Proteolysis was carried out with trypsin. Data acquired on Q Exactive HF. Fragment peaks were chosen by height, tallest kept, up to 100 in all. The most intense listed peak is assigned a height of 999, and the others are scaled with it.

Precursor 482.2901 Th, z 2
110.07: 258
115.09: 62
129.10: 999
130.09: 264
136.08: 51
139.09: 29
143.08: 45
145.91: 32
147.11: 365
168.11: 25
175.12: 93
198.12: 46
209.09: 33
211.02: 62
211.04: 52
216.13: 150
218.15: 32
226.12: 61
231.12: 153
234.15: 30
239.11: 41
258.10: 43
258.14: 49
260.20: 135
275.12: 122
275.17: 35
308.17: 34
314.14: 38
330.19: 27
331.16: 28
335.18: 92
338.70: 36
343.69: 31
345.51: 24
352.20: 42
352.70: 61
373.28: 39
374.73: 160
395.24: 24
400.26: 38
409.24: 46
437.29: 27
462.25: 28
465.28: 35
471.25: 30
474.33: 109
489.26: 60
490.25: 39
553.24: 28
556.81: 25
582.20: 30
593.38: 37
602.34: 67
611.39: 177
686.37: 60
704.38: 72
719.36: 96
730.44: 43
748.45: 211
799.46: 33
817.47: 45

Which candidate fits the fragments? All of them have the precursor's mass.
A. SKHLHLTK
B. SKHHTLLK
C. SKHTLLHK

The answer is B. b and y ions matched: 7 for A, 13 for B and 7 for C.

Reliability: 99%
Peaks accounted for: 129.10 [y1-H2O] | 147.11 [y1] | 130.09 [y1-NH3] | 110.07 [imm H] | 748.45 [y6] | 611.39 [y5] | 374.73 [y6++] | 216.13 [b2] | 260.20 [y2] | 275.12 [int HH] | 474.33 [y4] | 335.18 [b3-H2O] | 704.38 [b6] | 352.70 [b6++] | 686.37 [b6-H2O] | 489.26 [int HHTL] | 198.12 [b2-H2O] | 409.24 [b7++] | 817.47 [b7] | 730.44 [y6-H2O] | 352.20 [int HTL] | 239.11 [int HT] | 373.28 [y3] | 490.25 [b4] | 593.38 [y5-H2O] | 465.28 [int HTLL] | 799.46 [b7-H2O] | 343.69 [b6-H2O++] | 462.25 [a4]